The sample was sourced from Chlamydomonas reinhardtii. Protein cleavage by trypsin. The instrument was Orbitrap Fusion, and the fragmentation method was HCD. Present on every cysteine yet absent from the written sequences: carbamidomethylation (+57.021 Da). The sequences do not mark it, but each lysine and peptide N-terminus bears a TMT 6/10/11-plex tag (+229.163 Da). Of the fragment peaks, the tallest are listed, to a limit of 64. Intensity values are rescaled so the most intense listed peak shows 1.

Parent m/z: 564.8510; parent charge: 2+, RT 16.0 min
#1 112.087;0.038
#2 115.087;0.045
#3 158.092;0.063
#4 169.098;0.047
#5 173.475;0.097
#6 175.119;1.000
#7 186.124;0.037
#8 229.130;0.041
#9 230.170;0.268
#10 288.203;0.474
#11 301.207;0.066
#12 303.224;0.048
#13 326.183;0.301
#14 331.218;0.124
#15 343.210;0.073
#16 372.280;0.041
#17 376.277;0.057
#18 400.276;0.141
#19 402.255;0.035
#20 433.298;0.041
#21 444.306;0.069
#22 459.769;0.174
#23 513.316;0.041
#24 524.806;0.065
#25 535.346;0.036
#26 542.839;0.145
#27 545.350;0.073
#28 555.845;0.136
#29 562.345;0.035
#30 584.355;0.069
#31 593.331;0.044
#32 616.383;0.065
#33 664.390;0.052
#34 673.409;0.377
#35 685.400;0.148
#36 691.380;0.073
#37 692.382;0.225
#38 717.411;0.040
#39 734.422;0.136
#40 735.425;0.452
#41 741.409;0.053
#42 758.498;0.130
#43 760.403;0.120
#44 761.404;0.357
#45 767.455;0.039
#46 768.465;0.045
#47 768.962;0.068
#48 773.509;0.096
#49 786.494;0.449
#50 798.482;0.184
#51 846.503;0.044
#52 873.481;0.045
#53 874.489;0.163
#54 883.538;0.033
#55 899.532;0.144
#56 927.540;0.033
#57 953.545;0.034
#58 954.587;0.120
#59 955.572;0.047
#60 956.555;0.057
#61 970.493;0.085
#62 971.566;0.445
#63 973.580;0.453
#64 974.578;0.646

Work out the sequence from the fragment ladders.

For precursor m/z 564.8510 and charge 2+: neutral mass 1127.687 Da.

y ladder, read from the C-terminal end, beginning with water plus a proton (19.018):
y1 175.119: +156.101 = R
y3 343.210: +168.091 = tentatively A + P, order unknown
y5 513.316: +170.106 = tentatively A + V, or G + L/I, order unknown
y6 584.355: +71.039 = A
y7 685.400: +101.045 = T
y8 798.482: +113.082 = L/I
Remainder from the last y ion to MH+: 330.21 = T with the terminal +229.16

Series: b; read from: N-terminus; start: a proton (1.007):
b1 331.218: +330.211 = T with the terminal +229.16
b2 444.306: +113.088 = L/I
b3 545.350: +101.044 = T
b4 616.383: +71.033 = A
b5 673.409: +57.026 = G
b6 786.494: +113.085 = L/I
b7 883.538: +97.044 = P
b8 954.587: +71.049 = A
Final b -> MH+ less water: 156.10 = R

Calculated mass 1127.687 Da; matched peptide TLTAGLPAR. The masses do not tell L from I, so that choice is not read from the ladders.

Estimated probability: 99%
Interpreted peaks:
175.119	y1
786.494	b6
673.409	b5
326.183	y3-NH3
230.170	whole tag
798.482	y8
685.400	y7
555.845	p-H2O²⁺
758.498	a6
331.218	b1
954.587	b8
343.210	y3
545.350	b3
444.306	b2
584.355	y6
616.383	b4
158.092	y1-NH3
303.224	a1
513.316	y5
229.130	y2-NH3
112.087	R-NH3 immonium
883.538	b7